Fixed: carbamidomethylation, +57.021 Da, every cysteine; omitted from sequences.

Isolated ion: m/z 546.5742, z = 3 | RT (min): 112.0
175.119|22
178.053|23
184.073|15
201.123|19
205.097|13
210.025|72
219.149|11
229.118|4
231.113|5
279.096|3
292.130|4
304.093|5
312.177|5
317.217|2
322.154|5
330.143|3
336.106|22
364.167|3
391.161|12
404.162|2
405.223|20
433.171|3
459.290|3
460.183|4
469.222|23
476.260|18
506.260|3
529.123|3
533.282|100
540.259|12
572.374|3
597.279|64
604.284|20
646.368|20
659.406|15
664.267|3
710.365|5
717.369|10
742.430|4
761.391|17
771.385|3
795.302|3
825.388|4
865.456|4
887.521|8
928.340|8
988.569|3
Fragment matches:
m/z 175.12: y1
m/z 322.15: y2
m/z 469.22: y3
m/z 540.26: y4
m/z 597.28: y5
m/z 710.37: y6
m/z 825.39: y7
m/z 205.10: b2
m/z 391.16: b4
m/z 405.22: y3-CH4SO
m/z 476.26: y4-CH4SO
m/z 533.28: y5-CH4SO
m/z 646.37: y6-CH4SO
m/z 761.39: y7-CH4SO
m/z 460.18: b5-H2O
m/z 664.27: b7-H2O
m/z 292.13: int(SFG)
m/z 304.09: int(GMD)
Interpretation: FGADSFGMDLGAFM(+15.99)R
Estimated confidence: 99%
Modified residues: oxidation on M14 | Chemical formula: C72H104N18O22S2 | Calculated monoisotopic mass: 1636.7014 Da | Mass error: -0.4 ppm | Bond coverage: 9 of 14 | Source protein: Fibrinogen alpha chain (LOC106578169, A0A1S3N9Y0) | Observed mass: 1636.701 Da | Order not shown by the fragments: F1-G2, A3-D4, S5-M8

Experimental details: The sample is from Salmo salar. Sample details: material: blood plasma. Protease used: trypsin. The peptides were measured on Q Exactive.